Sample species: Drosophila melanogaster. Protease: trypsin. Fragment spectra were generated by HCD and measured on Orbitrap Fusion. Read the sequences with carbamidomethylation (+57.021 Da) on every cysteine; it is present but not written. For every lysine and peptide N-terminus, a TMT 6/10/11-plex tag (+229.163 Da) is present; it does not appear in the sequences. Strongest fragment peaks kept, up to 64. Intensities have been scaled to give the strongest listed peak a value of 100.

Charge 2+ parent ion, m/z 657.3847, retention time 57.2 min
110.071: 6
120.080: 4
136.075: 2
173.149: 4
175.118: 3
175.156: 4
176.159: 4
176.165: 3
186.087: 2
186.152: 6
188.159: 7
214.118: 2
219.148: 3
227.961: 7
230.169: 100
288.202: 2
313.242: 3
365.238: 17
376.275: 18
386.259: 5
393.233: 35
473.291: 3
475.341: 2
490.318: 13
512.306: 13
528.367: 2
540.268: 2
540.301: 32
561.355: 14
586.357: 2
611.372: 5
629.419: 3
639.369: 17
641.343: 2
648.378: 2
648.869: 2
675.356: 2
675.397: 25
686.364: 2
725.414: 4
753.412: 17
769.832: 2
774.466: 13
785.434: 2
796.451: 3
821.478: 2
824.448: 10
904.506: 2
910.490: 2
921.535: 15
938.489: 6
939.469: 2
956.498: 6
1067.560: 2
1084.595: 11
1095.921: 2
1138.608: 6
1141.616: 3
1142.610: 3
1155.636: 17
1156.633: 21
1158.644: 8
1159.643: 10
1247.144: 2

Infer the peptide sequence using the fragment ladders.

For precursor m/z 657.3847 and charge 2+: neutral mass 1312.755 Da.

Reading the y ions from the C-terminus, with water plus a proton (19.018) as the start:
y1 376.275: +357.257 = K(+229.16)
y2 490.318: +114.043 = N
y3 561.355: +71.037 = A
y4 675.397: +114.042 = N
y5 774.466: +99.069 = V
y6 921.535: +147.069 = F
Step from the last y ion to MH+: 392.23 = Y with the terminal +229.16

b series from the N-terminal end, starting value H+ (1.007):
b1 393.233: +392.226 = Y with the terminal +229.16
b2 540.301: +147.068 = F
b3 639.369: +99.068 = V
b4 753.412: +114.043 = N
b5 824.448: +71.036 = A
b6 938.489: +114.041 = N
Spacing between the final b ion and MH+ minus water: 357.26 = K(+229.16)

It matches YFVNANK, which is 1312.755 Da by calculation.

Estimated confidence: 99%
Interpreted peaks:
120.080,imm. F
136.075,imm. Y
186.087,int. NA
214.118,int. VN
230.169,intact tag
365.238,a1
376.275,y1
393.233,b1
473.291,y2-NH3
490.318,y2
512.306,a2
540.301,b2
561.355,y3
611.372,a3
639.369,b3
648.378,p-H2O++
648.869,p-NH3++
675.397,y4
725.414,a4
753.412,b4
774.466,y5
796.451,a5
824.448,b5
904.506,y6-NH3
921.535,y6
938.489,b6